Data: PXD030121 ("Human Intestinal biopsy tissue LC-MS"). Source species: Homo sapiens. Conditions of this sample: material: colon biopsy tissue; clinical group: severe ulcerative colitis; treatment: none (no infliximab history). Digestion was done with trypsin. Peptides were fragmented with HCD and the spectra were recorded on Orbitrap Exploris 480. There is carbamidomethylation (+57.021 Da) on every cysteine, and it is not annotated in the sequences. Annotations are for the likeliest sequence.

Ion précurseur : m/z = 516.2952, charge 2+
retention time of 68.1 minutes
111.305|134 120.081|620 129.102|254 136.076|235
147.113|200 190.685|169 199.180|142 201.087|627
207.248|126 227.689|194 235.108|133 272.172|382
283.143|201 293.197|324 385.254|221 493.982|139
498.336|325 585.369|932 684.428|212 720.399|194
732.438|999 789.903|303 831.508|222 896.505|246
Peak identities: Imm-F (120.08), b2 (201.09), int FS (235.11), y2 (272.17), y3 (385.25), y4 (498.34), y5 (585.37), y6 (732.44), y7 (831.51)
Assignment: EAVFSLLPR - confident
Mods: none
Elemental formula: C48H78N12O13
Intensity explained: 59%
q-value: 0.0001
Protein match: EGF domain-specific O-linked N-acetylglucosamine transferase (EOGT, Q5NDL2)
Location: 313-321
Taxon: Homo sapiens
Measured neutral mass: 1030.576 Da